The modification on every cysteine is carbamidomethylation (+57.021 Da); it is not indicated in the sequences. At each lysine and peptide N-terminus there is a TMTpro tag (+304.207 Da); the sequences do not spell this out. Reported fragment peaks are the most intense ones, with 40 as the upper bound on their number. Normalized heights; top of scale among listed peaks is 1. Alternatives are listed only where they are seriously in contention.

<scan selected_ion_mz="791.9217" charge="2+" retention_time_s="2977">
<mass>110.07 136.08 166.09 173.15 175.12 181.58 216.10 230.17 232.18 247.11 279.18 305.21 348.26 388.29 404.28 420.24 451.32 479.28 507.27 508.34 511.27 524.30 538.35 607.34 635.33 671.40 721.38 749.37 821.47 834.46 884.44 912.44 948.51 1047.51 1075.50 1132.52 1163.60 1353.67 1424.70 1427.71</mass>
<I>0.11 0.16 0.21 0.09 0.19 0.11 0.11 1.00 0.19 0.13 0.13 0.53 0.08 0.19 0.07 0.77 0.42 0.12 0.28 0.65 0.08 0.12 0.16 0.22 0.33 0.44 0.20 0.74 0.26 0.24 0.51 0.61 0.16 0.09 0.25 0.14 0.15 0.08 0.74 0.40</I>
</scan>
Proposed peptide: DSQNYYGK, 99%
PTMs: only the fixed ones
Elemental formula: C58[13C]14H109N13[15N]4O22
Calculated mass: 1581.8284 Da
Precursor error: +0.3 ppm
Matched intensity: 62%
Bond coverage: 7 of 7
From protein: Choline transporter-like protein 2 (Slc44a2, Q8BY89)
Protein's organism: Mus musculus
Measured neutral mass: 1581.829 Da
Residues whose order the peaks leave open: none
Peak annotations: 451.32 y1, 508.34 y2, 671.40 y3, 834.46 y4, 948.51 y5, 1163.60 y7, 420.24 b1, 507.27 b2, 635.33 b3, 749.37 b4, 912.44 b5, 1075.50 b6, 1132.52 b7, 479.28 a2, 607.34 a3, 721.38 a4, 884.44 a5, 1047.51 a6, 216.10 int SQ, 136.08 immonium Y, 305.21 intact tag

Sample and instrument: Species sampled: Mus musculus. The sample: material: chondrocytes; extract: total protein (unenriched); fraction: 02. Peptides were generated by digestion with trypsin. Instrument of acquisition: Orbitrap Fusion Lumos.